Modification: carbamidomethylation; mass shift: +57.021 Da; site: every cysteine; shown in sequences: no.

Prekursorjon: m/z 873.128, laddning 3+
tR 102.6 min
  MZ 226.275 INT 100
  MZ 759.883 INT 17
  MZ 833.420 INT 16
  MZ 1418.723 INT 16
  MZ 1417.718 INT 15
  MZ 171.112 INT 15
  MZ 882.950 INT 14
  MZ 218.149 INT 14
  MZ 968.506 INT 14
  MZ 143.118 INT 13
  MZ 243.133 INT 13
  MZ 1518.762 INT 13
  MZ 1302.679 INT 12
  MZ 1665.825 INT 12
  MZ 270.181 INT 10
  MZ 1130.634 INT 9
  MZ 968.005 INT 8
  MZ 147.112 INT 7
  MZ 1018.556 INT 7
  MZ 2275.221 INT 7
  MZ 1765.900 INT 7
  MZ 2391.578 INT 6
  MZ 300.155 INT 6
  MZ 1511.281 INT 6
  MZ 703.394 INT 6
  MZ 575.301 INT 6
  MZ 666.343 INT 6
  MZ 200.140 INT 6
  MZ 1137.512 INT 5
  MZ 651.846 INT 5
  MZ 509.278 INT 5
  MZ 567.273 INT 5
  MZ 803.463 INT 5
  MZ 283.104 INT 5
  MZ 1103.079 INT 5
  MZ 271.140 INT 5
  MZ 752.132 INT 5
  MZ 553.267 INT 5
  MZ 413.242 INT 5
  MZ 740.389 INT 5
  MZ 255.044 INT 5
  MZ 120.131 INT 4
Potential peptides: {"GLLEGNVGIVFTN(deam)GDLSQVKDEIAK": "98%"}
Modified residues: deamidation on N13; Calculated monoisotopic mass: 2616.3647 Da; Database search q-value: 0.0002; Protein match: 60S acidic ribosomal protein P0 (CHLRE_12g520500v5, A8J5Z0); Position in protein: 88-112; Protein's organism: Chlamydomonas reinhardtii; Residues the ladder does not order: G1-L2, L3-E4, G5-V7, G14-D15, S17-V19, D21-I23
Interpreted peaks:
- a2, 143.118
- y1, 147.112
- b2, 171.112
- y2-H2O, 200.140
- y2, 218.149
- int LE, 243.133
- int VGI, 270.181
- int GNV, 271.140
- int LEG, 300.155
- b4, 413.242
- y9++, 509.278
- b6-NH3, 567.273
- y5, 575.301
- y12++, 651.846
- b7-NH3, 666.343
- y6, 703.394
- b8, 740.389
- y14++, 759.883
- y15++, 833.420
- y16++, 882.950
- y18++, 968.005
- y18++ M+1, 968.506
- y21++, 1103.079
- y10, 1130.634
- y12, 1302.679
- y13, 1417.718
- y13 M+1, 1418.723
- y14, 1518.762
- y15, 1665.825

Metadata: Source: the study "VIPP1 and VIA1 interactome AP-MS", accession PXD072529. Organisms in this study: Synechocystis sp. PCC 6803 and Chlamydomonas reinhardtii. Conditions of this sample: extract: co-immunoprecipitation eluate, in-gel trypsin digest. The protein sample was treated with trypsin for digestion. Precursor fragmentation: HCD.